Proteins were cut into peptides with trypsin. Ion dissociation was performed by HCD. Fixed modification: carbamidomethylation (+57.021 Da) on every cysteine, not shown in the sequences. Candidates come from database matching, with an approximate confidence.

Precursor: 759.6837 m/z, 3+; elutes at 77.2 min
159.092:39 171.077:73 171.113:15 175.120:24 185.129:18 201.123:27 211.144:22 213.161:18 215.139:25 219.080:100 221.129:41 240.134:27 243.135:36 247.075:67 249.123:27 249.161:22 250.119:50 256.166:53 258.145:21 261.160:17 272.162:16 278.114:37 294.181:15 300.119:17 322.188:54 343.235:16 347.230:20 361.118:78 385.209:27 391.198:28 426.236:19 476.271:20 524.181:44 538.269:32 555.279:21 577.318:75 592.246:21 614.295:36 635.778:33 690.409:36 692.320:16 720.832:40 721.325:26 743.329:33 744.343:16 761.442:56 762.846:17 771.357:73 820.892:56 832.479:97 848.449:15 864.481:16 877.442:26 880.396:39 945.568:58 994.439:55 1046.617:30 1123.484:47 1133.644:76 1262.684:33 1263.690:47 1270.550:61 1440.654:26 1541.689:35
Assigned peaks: 171.113: GL internal, 175.120: y1, 201.123: VT internal, 213.161: IV internal, 219.080: a2, 240.134: VTG-H2O internal, 247.075: b2, 250.119: NY-CO internal, 258.145: VTG internal, 261.160: LF internal, 272.162: TGL internal, 278.114: NY internal, 322.188: y2, 361.118: b3, 391.198: NYI internal, 524.181: b4, 614.295: y4, 635.778: y9(2+), 692.320: y10(2+), 720.832: y11(2+), 743.329: y5, 762.846: y12-NH3(2+), 771.357: y12(2+), 820.892: y13(2+), 877.442: y14(2+), 880.396: y6, 994.439: y7, 1123.484: y8, 1270.550: y9, 1440.654: y11, 1541.689: y12
Proposed peptide: DMNYIVTGLFENHEYEFR (firm, 99%)
Chemical formula: C103H145N25O32S; Calculated mass: 2276.0208 Da; Explained intensity: 51%; Bond coverage: 15 of 17; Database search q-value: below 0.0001; Order taken from the database: D1-M2, Y15-E16